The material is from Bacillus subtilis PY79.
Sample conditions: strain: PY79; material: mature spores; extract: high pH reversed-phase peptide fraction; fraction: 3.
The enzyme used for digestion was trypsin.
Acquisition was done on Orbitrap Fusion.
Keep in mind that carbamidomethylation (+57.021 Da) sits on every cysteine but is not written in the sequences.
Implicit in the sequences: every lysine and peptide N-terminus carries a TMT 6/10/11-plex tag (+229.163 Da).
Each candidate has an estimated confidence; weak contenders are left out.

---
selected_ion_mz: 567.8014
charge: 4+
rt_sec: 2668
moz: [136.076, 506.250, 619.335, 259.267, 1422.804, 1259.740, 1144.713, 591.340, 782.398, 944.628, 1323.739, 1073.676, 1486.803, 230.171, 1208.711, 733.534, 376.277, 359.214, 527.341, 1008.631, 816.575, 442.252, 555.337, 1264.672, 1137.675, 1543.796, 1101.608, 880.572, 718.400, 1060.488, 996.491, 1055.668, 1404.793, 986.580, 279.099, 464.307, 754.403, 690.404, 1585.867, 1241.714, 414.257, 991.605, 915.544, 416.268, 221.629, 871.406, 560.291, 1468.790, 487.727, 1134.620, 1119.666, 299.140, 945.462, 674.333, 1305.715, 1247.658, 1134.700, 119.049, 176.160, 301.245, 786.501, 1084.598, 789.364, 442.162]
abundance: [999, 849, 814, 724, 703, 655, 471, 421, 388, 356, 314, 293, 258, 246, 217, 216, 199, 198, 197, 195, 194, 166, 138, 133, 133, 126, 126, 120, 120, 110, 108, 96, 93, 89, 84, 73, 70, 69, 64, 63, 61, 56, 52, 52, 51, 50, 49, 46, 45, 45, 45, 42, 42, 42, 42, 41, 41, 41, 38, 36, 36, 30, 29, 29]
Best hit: EM[Oxidation]IYYDAEQM[Oxidation]KK
Confidence: confident, 99%
Close rivals: none
PTMs: oxidation on M2 and oxidation on M10
Error: -0.9 ppm
Bonds covered: 11 of 11
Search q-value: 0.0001
Protein: Spore coat protein S (cotS, P46914)
Species: Bacillus subtilis
Order taken from the database: none
Marked peaks: imm. Y (136.076), cleaved tag (230.171), internal YD (279.099), b1 (359.214), y1 (376.277), internal YYD (442.162), b2-CH4SO (442.252), b2 (506.250), b3-CH4SO (555.337), a3 (591.340), b3 (619.335), b4-CH4SO (718.400), y2 (733.534), a4 (754.403), b4 (782.398), y3-CH4SO (816.575), y3 (880.572), y4-CH4SO (944.628), b5 (945.462), y4-NH3 (991.605), b6-CH4SO (996.491), y4 (1008.631), b6 (1060.488), y5-CH4SO (1073.676), y5-H2O (1119.666), y5 (1137.675), y6-CH4SO (1144.713), y6 (1208.711), y7-CH4SO (1259.740), y7 (1323.739), y8-CH4SO (1422.804), y8-H2O (1468.790), y8 (1486.803), y9-CH4SO (1585.867)